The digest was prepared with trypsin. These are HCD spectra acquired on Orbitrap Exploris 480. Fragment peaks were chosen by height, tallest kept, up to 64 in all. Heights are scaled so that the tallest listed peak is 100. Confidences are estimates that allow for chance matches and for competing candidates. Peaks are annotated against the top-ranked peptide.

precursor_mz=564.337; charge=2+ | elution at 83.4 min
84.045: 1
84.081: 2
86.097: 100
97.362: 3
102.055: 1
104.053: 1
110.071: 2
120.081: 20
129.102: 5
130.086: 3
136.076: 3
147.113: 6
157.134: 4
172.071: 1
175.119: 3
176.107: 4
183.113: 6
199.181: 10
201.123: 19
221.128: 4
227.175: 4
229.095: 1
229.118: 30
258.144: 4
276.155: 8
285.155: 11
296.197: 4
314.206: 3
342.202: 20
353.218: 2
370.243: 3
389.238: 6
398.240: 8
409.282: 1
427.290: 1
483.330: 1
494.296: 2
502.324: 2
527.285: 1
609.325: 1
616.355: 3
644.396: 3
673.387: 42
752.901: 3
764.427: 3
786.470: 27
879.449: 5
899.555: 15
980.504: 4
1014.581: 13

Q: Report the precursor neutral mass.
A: Mass (neutral) 1126.659 Da, computed as (m/z − 1.00728) × 2.

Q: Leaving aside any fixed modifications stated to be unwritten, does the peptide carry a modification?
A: No, nothing to report.

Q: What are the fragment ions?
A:
mz,ion
147.11,y1
276.16,y2
389.24,y3
502.32,y4
673.39,y6
786.47,y7
899.56,y8
1014.58,y9
229.12,b2
342.20,b3
129.10,y1-H2O
130.09,y1-NH3
258.14,y2-H2O
494.30,b5-H2O
609.33,b6-NH3
201.12,a2
314.21,a3
172.07,int. GN
199.18,int. LL-CO
227.18,int. LL
285.16,int. LGN
398.24,int. LLGN
84.05,Imm-E-H2O
84.08,Imm-K-NH3
86.10,Imm-L/I
102.06,Imm-E

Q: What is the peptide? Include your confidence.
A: LDLLGNLIEK [0.99]

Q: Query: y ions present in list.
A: y1, y2, y3, y4, y6, y7, y8 and y9.